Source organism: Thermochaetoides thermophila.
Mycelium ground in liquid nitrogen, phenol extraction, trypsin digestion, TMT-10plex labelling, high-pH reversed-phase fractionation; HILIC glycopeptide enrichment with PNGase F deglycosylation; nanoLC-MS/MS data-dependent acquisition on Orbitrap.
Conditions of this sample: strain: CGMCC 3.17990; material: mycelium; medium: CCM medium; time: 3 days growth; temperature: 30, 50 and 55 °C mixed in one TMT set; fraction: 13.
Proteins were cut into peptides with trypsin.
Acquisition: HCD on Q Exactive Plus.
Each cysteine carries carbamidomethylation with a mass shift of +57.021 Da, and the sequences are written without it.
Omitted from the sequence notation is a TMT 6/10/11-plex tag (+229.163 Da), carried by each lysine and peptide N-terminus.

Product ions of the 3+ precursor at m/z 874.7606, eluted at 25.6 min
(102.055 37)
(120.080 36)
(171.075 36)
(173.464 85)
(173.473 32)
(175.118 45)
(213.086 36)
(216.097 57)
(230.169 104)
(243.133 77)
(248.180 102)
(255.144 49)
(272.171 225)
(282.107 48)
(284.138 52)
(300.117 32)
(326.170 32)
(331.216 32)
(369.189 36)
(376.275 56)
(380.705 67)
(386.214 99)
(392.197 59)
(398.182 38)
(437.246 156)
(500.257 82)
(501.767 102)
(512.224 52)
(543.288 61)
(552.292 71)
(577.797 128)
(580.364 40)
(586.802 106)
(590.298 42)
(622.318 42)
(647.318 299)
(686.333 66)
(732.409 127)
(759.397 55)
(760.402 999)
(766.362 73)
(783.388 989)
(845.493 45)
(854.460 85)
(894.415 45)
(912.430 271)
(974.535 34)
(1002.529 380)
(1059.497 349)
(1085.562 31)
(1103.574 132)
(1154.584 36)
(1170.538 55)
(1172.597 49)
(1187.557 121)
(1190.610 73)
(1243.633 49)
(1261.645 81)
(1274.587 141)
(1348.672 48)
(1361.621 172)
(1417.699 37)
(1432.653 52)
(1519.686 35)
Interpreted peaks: 175.118 [y(1)+ +R] | 272.171 [y(2)+ +P] | 386.214 [y(3)+ +N] | 500.257 [y(4)+ +N] | 686.333 [y(5)+ +W] | 783.388 [y(6)+ +P] | 392.197 [y(6)++] | 912.430 [y(7)+ +E] | 1059.497 [y(8)+ +F] | 1187.557 [y(9)+ +Q] | 1274.587 [y(10)+ +S] | 1361.621 [y(11)+ +S] | 1432.653 [y(12)+ +A] | 1519.686 [y(13)+ +S] | 590.298 [b(4)+] | 647.318 [b(5)+ +G] | 760.402 [b(6)+ +L] | 1002.529 [b(8)+ +IE] | 1103.574 [b(9)+ +T] | 1190.610 [b(10)+ +S] | 1261.645 [b(11)+ +A] | 1348.672 [b(12)+ +S] | 255.144 [y(2)-NH3+] | 369.189 [y(3)-NH3+] | 766.362 [y(6)-NH3+] | 894.415 [y(7)-H2O+] | 1170.538 [y(9)-NH3+] | 1085.562 [b(9)-H2O+] | 1172.597 [b(10)-H2O+] | 1243.633 [b(11)-H2O+] | 1417.699 [b(13)-H2O+] | 331.216 [a(1)+] | 732.409 [a(6)+] | 974.535 [a(8)+] | 216.097 [int. SQ] | 243.133 [int. IE] | 284.138 [int. PW] | 398.182 [int. PWN] | 512.224 [int. PWNN] | 102.055 [imm. E] | 120.080 [imm. F] | 230.169 [tag ion]
Proposed peptides:
* EGSSGLIETSASSQFEPWNNPR: 0.99
Chemical formula: C110[13C]4H173N30[15N]O40; Theoretical neutral mass: 2621.2561 Da; Precursor mass error: +1.5 ppm; Share of listed intensity explained: 80%; Bonds covered: 17 of 21; Organism: Chaetomium thermophilum; Neutral mass: 2621.260 Da